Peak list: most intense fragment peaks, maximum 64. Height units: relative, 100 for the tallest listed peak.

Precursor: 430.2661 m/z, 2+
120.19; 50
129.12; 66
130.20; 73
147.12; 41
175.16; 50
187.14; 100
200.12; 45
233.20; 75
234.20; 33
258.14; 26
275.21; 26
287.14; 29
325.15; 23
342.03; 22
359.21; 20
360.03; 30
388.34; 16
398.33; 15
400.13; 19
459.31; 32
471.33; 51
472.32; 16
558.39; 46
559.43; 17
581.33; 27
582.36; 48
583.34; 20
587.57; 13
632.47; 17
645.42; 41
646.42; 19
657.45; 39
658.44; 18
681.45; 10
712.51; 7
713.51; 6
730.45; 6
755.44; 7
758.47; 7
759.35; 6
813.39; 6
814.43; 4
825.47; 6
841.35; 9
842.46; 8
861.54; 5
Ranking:
1. TTVVAQLK | 85%
2. EKTLLQK | 10%
Mods: none; Elemental formula: C38H70N10O12; Matched intensity: 30%; Backbone bonds with an ion: 6 of 7; Order not fixed by the main ion series: Q6-L7
Explained peaks, assuming the first:
ion	m/z
y1-H2O	129.12
a2	175.16
b6-H2O	582.36
y5	558.39
y1	147.12
y6	657.45
y4	459.31
y6 iso1	658.44
y5 iso1	559.43
y3	388.34
y7	758.47

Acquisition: Sample origin: Homo sapiens. Digested with trypsin. Mass spectrometer: Orbitrap Fusion. Fragmentation method: HCD. Fragment tolerance: 0.5 m/z.